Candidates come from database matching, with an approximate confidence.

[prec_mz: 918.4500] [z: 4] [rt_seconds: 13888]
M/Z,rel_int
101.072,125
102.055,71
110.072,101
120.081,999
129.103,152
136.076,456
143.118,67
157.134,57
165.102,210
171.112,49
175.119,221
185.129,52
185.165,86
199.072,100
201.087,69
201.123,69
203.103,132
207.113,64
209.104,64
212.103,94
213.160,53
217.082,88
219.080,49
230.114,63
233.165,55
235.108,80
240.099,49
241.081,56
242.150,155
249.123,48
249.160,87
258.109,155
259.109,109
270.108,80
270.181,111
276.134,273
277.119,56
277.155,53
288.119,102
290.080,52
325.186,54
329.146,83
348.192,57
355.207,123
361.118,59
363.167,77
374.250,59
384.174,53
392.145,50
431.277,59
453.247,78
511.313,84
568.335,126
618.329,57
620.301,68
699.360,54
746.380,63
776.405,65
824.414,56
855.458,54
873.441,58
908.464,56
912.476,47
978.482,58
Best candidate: FQSSAVMALQEASEAYLVGLFEDTN(deam)LC(cam)AIHAKR [80%]; alternatively FQSSAVMALQ(deam)EASEAYLVGLFEDTNLC(cam)AIHAKR [5%]
Same sequence; the site is what is uncertain.
Source protein: Histone H3.2 (H3C15, Q71DI3); Residues: 85-117; Protein's organism: Homo sapiens; Observed mass: 3669.771 Da
Assignments for the first candidate:
175.119,y1
374.250,y3
511.313,y4
855.458,y7
873.441,y15²⁺
276.134,b2
363.167,b3
620.301,b6
259.109,b2-NH3
270.108,EAS-H2O internal
270.181,LVG internal
288.119,EAS internal
329.146,QEA internal
348.192,AYL internal
392.145,FED internal
101.072,imm. Q
102.055,imm. E
110.072,imm. H
120.081,imm. F
136.076,imm. Y

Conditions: The sample material stems from Homo sapiens. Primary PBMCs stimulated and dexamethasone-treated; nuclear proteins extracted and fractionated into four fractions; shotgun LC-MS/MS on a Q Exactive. Conditions of this sample: material: peripheral blood mononuclear cells; treatment: inflammatory stimulation plus dexamethasone; extract: nuclear proteins; method: Q Exactive LC-MS/MS. Digestion of the proteins employed trypsin. These are HCD spectra.